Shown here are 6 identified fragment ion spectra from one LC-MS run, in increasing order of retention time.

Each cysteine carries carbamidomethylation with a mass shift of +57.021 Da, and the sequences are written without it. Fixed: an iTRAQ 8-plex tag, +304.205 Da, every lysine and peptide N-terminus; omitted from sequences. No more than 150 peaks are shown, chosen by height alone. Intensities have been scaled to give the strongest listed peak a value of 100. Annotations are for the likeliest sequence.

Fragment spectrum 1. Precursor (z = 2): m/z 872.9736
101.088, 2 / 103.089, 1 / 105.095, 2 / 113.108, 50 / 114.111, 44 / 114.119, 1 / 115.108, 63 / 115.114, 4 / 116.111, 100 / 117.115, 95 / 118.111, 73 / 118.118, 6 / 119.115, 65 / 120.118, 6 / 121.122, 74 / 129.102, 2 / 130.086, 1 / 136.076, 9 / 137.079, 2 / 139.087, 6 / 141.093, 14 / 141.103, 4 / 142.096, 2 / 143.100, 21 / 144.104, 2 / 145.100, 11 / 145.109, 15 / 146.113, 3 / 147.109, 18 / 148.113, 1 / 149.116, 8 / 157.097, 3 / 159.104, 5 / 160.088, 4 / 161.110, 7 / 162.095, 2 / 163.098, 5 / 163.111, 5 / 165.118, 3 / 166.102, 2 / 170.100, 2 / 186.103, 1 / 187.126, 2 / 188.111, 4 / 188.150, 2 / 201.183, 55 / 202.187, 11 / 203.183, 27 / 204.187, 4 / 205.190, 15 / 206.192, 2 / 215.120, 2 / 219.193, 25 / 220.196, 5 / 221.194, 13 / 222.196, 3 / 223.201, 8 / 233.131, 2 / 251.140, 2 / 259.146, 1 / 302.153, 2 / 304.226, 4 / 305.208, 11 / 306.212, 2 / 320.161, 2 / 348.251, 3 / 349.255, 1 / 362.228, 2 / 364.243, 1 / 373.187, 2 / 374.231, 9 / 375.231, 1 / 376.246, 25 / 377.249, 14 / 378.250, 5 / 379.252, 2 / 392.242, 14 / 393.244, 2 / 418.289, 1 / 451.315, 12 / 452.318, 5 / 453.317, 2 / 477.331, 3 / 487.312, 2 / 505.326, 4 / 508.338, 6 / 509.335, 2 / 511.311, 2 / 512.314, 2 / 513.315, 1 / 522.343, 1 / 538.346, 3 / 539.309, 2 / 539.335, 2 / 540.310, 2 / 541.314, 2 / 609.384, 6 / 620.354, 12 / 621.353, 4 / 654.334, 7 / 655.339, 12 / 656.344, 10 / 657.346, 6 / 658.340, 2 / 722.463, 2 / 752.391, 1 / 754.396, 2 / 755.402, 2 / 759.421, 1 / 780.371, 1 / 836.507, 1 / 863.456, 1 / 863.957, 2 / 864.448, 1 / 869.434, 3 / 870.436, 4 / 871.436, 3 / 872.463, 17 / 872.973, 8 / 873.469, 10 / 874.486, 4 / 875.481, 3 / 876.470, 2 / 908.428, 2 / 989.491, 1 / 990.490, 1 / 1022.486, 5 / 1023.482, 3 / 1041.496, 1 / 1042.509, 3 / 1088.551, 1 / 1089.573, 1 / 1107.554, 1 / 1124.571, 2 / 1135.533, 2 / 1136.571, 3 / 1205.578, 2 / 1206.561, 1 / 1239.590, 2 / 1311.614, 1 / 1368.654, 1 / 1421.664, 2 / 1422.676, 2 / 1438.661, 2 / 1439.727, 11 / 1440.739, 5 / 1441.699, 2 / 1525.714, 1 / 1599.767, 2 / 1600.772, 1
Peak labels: reporter ion = 113.108, reporter ion = 114.111, reporter ion = 114.119, reporter ion = 115.108, reporter ion = 115.114, reporter ion = 116.111, reporter ion = 117.115, reporter ion = 118.111, reporter ion = 118.118, reporter ion = 119.115, reporter ion = 120.118, reporter ion = 121.122, cleaved tag = 305.208, cleaved tag isotope = 306.212, a1 = 364.243, b1 = 392.242, b1 isotope = 393.244, y1 = 451.315, y1 isotope = 452.318, y1 2nd isotope = 453.317, a2 = 477.331, b2-H2O = 487.312, b2 = 505.326, y2 = 508.338, y3 = 609.384, b3 = 620.354, b3 isotope = 621.353, y4 = 722.463, a4 = 752.391, b4 = 780.371, y5 = 836.507, p-H2O^2+ = 863.456, p-NH3^2+ = 863.957, b5 = 908.428, b6 = 1022.486, b6 isotope = 1023.482, y7-NH3 = 1107.554
Matches:
1. SIDCQNLTGK at M+1	90%
Modifications: only the fixed ones; Bond coverage: 9 of 9; Order taken from the database: none

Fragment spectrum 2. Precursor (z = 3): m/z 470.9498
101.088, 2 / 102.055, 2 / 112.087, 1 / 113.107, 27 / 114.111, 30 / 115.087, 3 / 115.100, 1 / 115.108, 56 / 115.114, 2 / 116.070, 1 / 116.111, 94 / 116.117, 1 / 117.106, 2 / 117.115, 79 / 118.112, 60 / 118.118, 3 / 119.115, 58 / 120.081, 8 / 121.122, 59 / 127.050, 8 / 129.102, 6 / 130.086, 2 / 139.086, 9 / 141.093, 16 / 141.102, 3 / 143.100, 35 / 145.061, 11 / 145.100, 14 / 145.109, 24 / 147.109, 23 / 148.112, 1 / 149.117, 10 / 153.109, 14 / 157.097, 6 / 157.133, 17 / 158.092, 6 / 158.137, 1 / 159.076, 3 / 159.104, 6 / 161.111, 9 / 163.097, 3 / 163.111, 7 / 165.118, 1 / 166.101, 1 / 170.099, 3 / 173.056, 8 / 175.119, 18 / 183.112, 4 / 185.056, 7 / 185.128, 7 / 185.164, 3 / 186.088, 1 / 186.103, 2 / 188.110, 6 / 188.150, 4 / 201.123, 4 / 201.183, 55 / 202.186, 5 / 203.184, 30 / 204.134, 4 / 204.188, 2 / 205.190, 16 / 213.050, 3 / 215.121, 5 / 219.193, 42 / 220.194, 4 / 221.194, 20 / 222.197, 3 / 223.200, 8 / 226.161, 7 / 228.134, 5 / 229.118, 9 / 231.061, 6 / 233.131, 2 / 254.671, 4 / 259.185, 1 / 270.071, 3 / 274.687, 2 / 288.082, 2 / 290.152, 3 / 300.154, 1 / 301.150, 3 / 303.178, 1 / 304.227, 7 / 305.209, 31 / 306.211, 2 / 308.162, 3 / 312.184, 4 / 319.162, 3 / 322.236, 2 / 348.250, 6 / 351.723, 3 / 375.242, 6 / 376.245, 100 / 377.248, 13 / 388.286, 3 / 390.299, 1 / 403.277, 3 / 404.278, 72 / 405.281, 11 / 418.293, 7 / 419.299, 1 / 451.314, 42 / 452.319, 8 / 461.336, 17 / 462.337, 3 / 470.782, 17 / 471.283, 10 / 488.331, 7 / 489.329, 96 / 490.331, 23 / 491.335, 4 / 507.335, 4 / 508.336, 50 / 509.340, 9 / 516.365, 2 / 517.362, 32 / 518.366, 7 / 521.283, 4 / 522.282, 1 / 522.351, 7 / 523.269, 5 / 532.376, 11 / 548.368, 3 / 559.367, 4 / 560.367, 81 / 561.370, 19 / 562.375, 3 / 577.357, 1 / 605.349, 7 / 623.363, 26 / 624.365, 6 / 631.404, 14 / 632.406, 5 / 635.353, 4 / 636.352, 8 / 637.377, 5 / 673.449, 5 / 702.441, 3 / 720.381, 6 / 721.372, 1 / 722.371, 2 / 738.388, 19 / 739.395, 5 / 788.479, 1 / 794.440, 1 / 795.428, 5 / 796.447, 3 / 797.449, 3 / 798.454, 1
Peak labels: reporter ion = 113.107, reporter ion = 114.111, reporter ion = 115.108, reporter ion = 115.114, reporter ion = 116.111, reporter ion = 116.117, reporter ion = 117.106, reporter ion = 117.115, reporter ion = 118.112, reporter ion = 118.118, reporter ion = 119.115, reporter ion = 121.122, y1^2+ = 226.161, y2^2+ = 254.671, int. GDN[Deamidated] = 288.082, cleaved tag = 305.209, cleaved tag isotope = 306.211, y3^2+ = 312.184, b1 = 404.278, b1 isotope = 405.281, y1 = 451.314, y1 isotope = 452.319, y2 = 508.336, y2 isotope = 509.340, b2 = 517.362, b2 isotope = 518.366, y3-H2O = 605.349, y3 = 623.363, y3 isotope = 624.365, b4 = 673.449, y4-H2O = 720.381, y4 = 738.388, y4 isotope = 739.395, b5 = 788.479
Matches:
1. VLVGDN[Deamidated]GK	99%
Modifications: deamidation on N6; Bond coverage: 6 of 7; Order taken from the database: V3-G4

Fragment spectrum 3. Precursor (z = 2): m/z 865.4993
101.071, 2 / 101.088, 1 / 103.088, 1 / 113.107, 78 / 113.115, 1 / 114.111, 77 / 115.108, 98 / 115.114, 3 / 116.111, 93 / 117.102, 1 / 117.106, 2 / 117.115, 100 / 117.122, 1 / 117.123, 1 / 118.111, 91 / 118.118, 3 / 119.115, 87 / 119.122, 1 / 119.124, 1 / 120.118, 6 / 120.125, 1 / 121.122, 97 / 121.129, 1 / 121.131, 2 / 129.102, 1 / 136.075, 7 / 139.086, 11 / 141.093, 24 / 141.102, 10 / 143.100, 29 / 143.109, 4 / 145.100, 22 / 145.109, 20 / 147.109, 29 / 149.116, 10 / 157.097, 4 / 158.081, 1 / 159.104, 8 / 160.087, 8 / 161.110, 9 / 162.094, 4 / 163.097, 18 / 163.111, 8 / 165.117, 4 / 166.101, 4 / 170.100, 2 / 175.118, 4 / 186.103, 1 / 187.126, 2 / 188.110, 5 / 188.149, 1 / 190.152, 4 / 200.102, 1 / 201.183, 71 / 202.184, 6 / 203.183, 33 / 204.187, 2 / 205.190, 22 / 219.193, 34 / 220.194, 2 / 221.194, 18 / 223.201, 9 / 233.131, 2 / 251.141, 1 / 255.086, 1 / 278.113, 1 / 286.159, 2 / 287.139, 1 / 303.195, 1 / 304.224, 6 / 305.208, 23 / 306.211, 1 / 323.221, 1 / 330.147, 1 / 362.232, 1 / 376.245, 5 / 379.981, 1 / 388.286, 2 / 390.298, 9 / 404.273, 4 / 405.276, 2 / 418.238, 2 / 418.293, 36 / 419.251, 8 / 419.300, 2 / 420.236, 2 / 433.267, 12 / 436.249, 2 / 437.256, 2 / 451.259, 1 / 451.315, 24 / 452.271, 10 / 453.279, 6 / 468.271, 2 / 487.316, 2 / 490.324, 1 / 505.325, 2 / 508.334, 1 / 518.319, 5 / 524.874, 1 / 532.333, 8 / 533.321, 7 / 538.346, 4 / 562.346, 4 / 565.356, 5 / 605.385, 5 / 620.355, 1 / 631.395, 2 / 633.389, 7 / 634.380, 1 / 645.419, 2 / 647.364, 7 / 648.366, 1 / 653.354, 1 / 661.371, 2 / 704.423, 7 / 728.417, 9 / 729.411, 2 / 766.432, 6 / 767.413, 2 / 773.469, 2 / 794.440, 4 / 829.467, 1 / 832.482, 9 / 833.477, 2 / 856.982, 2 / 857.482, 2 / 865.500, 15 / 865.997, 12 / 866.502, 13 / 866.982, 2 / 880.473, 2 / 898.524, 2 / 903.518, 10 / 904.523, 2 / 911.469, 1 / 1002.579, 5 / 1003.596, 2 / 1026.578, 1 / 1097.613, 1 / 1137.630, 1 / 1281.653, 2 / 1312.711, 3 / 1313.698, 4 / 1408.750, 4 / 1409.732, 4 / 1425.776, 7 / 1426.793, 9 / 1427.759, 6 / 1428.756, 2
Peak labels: immonium Q = 101.071, reporter ion = 113.107, reporter ion = 113.115, reporter ion = 114.111, reporter ion = 115.108, reporter ion = 115.114, reporter ion = 116.111, reporter ion = 117.102, reporter ion = 117.106, reporter ion = 117.115, reporter ion = 117.122, reporter ion = 118.111, reporter ion = 118.118, reporter ion = 119.115, reporter ion = 119.122, reporter ion = 120.118, reporter ion = 121.122, immonium Y = 136.075, cleaved tag = 305.208, cleaved tag isotope = 306.211, a1 = 390.298, b1 = 418.293, b1 isotope = 419.300, y1 = 451.315, b2-H2O = 487.316, b2 = 505.325, b3 = 562.346, y2 = 565.356, a4 = 605.385, b4 = 633.389, b5 = 704.423, y3 = 728.417, b6 = 832.482, p-NH3^2+ = 856.982, p-NH3^2+ isotope = 857.482, p^2+ = 865.500, p^2+ isotope = 865.997, p^2+ 2nd isotope = 866.502, y5 = 898.524, b7 = 903.518, b7 isotope = 904.523, b8 = 1002.579, y6 = 1026.578, y7 = 1097.613, y10 = 1312.711
Matches:
1. ISGAAQAVYNK	99%
Modifications: only the fixed ones; Bond coverage: 10 of 10; Order taken from the database: none

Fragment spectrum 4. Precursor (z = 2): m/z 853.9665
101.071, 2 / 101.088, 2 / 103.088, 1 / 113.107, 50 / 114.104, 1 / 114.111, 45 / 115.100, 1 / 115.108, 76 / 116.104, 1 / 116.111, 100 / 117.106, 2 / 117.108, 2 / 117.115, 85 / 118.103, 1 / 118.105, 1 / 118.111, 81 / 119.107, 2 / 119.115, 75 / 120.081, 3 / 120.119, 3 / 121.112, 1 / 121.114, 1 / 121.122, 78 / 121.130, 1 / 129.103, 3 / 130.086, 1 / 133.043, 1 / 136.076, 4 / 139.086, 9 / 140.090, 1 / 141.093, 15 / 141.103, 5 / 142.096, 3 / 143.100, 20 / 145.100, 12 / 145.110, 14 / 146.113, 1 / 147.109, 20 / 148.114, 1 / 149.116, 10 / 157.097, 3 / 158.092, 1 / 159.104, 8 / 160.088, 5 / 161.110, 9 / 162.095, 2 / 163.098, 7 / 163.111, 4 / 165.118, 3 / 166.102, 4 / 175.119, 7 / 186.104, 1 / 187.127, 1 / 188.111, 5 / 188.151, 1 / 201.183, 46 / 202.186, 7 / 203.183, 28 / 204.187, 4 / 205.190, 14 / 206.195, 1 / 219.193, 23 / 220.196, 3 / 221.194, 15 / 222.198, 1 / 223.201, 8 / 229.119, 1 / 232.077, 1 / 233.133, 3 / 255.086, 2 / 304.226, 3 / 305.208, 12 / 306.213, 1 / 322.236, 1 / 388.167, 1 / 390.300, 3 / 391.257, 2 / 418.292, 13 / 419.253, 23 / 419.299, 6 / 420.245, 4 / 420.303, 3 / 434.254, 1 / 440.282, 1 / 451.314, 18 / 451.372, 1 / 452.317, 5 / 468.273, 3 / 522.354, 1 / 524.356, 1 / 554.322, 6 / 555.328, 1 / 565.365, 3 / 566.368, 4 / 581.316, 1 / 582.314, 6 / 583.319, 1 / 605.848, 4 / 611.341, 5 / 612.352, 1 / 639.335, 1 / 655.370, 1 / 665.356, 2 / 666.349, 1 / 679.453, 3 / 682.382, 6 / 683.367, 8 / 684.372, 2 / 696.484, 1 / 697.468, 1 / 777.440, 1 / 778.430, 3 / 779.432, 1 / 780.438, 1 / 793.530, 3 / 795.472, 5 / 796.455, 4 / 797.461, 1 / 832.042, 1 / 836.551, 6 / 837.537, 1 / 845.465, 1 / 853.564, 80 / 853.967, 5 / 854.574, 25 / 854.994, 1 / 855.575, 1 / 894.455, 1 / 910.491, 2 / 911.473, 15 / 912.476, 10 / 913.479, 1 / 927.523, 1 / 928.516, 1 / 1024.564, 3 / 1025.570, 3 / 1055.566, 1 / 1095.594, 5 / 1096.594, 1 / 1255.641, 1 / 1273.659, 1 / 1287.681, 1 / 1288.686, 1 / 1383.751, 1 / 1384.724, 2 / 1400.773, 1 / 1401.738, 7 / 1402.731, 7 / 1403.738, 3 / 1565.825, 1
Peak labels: reporter ion = 113.107, reporter ion = 114.104, reporter ion = 114.111, reporter ion = 115.108, reporter ion = 116.104, reporter ion = 116.111, reporter ion = 117.106, reporter ion = 117.108, reporter ion = 117.115, reporter ion = 118.103, reporter ion = 118.105, reporter ion = 118.111, reporter ion = 119.107, reporter ion = 119.115, reporter ion = 120.119, reporter ion = 121.112, reporter ion = 121.114, reporter ion = 121.122, immonium C(cam) = 133.043, immonium Y = 136.076, a1 = 391.257, b1 = 419.253, y1 = 451.314, y1 isotope = 452.317, a2 = 554.322, a2 isotope = 555.328, b2 = 582.314, b2 isotope = 583.319, y2 = 611.341, a3 = 655.370, b3-H2O = 665.356, b3-NH3 = 666.349, y3 = 682.382, b3 = 683.367, b3 isotope = 684.372, b4-H2O = 778.430, b4-H2O isotope = 779.432, y4 = 795.472, b4 = 796.455, b4 isotope = 797.461, b5-NH3 = 894.455, y5 = 910.491, b5 = 911.473, b5 isotope = 912.476, b5 2nd isotope = 913.479, b6 = 1024.564, b6 isotope = 1025.570, b7 = 1095.594, b7 isotope = 1096.594, b8 = 1255.641, y8 = 1287.681, y8 isotope = 1288.686
Matches:
1. NYTLDIACK at M+1	99%
Modifications: only the fixed ones; Bond coverage: 8 of 8; Order taken from the database: none

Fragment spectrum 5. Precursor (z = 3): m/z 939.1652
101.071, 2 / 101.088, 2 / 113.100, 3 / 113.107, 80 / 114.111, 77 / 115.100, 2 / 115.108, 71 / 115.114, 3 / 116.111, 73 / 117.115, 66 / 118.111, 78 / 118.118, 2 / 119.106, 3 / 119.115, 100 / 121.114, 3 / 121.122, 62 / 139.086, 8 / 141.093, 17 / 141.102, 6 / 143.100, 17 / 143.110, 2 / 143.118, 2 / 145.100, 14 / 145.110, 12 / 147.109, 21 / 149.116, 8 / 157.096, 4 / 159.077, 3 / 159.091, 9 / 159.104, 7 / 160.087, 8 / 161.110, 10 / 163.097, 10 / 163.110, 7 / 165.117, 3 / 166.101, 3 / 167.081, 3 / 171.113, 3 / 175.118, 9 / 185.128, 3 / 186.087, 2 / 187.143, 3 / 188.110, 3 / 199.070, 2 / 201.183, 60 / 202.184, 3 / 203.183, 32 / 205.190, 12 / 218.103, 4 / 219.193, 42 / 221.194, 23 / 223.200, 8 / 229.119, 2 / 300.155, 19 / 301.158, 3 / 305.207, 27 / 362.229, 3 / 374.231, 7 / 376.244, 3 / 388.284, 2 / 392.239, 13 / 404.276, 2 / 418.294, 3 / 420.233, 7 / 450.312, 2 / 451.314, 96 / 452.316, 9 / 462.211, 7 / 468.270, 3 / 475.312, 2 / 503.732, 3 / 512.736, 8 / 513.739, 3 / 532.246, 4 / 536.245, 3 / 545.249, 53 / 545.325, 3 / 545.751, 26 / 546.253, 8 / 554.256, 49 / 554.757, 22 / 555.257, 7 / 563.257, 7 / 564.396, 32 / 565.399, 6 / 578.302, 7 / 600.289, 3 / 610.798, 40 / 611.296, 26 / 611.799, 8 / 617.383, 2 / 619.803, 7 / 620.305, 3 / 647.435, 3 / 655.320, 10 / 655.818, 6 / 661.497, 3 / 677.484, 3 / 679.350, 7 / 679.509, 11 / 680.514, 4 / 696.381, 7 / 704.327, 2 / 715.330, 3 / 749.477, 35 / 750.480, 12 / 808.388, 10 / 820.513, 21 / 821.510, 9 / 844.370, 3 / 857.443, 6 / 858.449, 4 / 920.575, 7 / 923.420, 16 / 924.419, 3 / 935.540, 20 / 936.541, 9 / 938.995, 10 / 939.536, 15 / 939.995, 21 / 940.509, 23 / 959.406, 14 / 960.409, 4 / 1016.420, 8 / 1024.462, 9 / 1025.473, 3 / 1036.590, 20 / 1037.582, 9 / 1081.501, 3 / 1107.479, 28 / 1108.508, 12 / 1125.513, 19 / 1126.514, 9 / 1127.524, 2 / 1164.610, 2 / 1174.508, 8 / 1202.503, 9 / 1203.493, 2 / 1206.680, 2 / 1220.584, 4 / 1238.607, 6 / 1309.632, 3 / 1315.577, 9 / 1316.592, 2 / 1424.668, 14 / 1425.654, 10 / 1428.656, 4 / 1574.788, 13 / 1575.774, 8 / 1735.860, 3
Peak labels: immonium Q = 101.071, reporter ion = 113.107, reporter ion = 114.111, reporter ion = 115.108, reporter ion = 115.114, reporter ion = 116.111, reporter ion = 117.115, reporter ion = 118.111, reporter ion = 118.118, reporter ion = 119.106, reporter ion = 119.115, reporter ion = 121.114, reporter ion = 121.122, int. IAD = 300.155, int. IAD isotope = 301.158, cleaved tag = 305.207, b1 = 392.239, y1 = 451.314, y1 isotope = 452.316, y6^2+ = 468.270, y2 = 564.396, y2 isotope = 565.399, b3 = 578.302, b4 = 679.350, y4 = 749.477, y4 isotope = 750.480, b5 = 808.388, y5 = 820.513, y5 isotope = 821.510, b6 = 923.420, b6 isotope = 924.419, y6 = 935.540, y6 isotope = 936.541, b7 = 1024.462, b7 isotope = 1025.473, y7 = 1036.590, b8 = 1125.513, b8 isotope = 1126.514, b8 2nd isotope = 1127.524, y9 = 1206.680, b9-H2O = 1220.584, b9 = 1238.607, b10 = 1309.632, b11 = 1424.668
Matches:
1. SGETEDTTIADLAVATN[Deamidated]AGQIK at M+1	90%
Modifications: deamidation on N17; Bond coverage: 17 of 21; Order taken from the database: G2-E3, L12-A13, V14-A15, G19-Q20

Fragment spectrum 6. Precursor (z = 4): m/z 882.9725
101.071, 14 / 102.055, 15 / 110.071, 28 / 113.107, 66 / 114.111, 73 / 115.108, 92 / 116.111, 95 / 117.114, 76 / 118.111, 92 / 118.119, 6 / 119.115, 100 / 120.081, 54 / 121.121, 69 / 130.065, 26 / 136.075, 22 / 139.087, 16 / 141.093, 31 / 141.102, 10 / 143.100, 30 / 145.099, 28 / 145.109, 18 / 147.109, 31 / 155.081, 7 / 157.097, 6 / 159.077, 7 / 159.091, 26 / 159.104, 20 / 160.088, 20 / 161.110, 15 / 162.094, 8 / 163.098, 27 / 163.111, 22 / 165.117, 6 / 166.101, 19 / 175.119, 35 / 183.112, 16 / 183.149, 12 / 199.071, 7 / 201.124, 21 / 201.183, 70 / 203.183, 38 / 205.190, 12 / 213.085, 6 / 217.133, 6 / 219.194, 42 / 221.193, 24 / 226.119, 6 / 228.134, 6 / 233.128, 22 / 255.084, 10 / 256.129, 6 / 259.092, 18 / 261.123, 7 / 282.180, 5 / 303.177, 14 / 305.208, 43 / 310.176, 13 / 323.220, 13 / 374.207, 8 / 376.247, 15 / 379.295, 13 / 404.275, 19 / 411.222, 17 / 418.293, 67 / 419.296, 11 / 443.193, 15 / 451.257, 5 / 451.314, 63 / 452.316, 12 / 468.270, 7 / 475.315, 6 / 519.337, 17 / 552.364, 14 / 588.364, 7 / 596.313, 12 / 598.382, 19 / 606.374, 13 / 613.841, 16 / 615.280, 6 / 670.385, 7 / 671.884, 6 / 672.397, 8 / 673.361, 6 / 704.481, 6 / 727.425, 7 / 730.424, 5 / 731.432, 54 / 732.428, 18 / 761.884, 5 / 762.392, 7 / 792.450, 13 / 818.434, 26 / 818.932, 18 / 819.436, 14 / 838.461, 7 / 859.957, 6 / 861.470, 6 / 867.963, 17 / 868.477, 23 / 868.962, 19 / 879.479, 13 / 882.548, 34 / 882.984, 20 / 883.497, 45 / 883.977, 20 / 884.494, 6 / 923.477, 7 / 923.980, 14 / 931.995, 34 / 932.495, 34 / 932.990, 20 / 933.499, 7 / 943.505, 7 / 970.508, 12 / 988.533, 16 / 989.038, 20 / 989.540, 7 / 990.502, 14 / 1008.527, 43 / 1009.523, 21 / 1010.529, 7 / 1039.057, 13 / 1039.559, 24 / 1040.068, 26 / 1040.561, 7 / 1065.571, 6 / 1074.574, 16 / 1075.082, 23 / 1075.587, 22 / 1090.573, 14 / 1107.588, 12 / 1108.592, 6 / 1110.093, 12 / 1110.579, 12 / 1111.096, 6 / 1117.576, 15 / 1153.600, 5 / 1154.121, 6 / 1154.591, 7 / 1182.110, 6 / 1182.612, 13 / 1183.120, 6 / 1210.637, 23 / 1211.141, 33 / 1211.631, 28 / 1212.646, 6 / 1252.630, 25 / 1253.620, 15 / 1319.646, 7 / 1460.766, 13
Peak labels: immonium Q = 101.071, immonium E = 102.055, reporter ion = 113.107, reporter ion = 114.111, reporter ion = 115.108, reporter ion = 116.111, reporter ion = 117.114, reporter ion = 118.111, reporter ion = 118.119, reporter ion = 119.115, reporter ion = 121.121, immonium Y = 136.075, immonium W = 159.091, y1 = 175.119, cleaved tag = 305.208, b1 = 418.293, b1 isotope = 419.296, b2 = 519.337, b3-H2O = 588.364, b3 = 606.374, y13^2+ = 761.884, y13^2+ isotope = 762.392, b4 = 792.450, y14^2+ = 818.434, y14^2+ isotope = 818.932, y14^2+ 2nd isotope = 819.436, b5-H2O = 861.470, y15^2+ = 867.963, b5 = 879.479, y16-NH3^2+ = 923.477, y16-NH3^2+ isotope = 923.980, y16^2+ = 931.995, y16^2+ isotope = 932.495, y16^2+ 2nd isotope = 932.990, y16^2+ 3rd isotope = 933.499, y17^2+ = 988.533, y17^2+ isotope = 989.038, y17^2+ 2nd isotope = 989.540, b6-H2O = 990.502, b6 = 1008.527, b6 isotope = 1009.523, b6 2nd isotope = 1010.529, y18^2+ = 1039.057, y18^2+ isotope = 1039.559, y18^2+ 2nd isotope = 1040.068, y18^2+ 3rd isotope = 1040.561, y19-H2O^2+ = 1065.571, y19^2+ = 1074.574, y19^2+ isotope = 1075.082, y19^2+ 2nd isotope = 1075.587, b7 = 1107.588, b7 isotope = 1108.592, y20^2+ = 1110.093, y21^2+ = 1153.600, y22^2+ = 1182.110, y22^2+ isotope = 1182.612, y22^2+ 2nd isotope = 1183.120, y23^2+ = 1210.637, y23^2+ isotope = 1211.141, y11 = 1252.630
Matches:
1. ITSWSEVGGSAATIQVINRPPISGTYQSFR at M+2	99%
Modifications: only the fixed ones; Bond coverage: 19 of 29; Order taken from the database: N18-R19, P20-F29

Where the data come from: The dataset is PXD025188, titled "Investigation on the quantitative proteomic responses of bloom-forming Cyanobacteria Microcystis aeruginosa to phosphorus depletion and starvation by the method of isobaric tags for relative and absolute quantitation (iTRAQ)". Derived from Microcystis aeruginosa. Sample conditions: strain: FACHB-905; material: cells; medium: BG-11 with varied phosphorus; time: 7 days; mixed conditions: phosphorus 5.4 mg/L (2 replicates), 0.054 mg/L (3 replicates), 0 mg/L (3 replicates); fraction: SCX fraction 7. For digestion, trypsin was used. Precursors were fragmented using HCD; instrument: Q Exactive HF.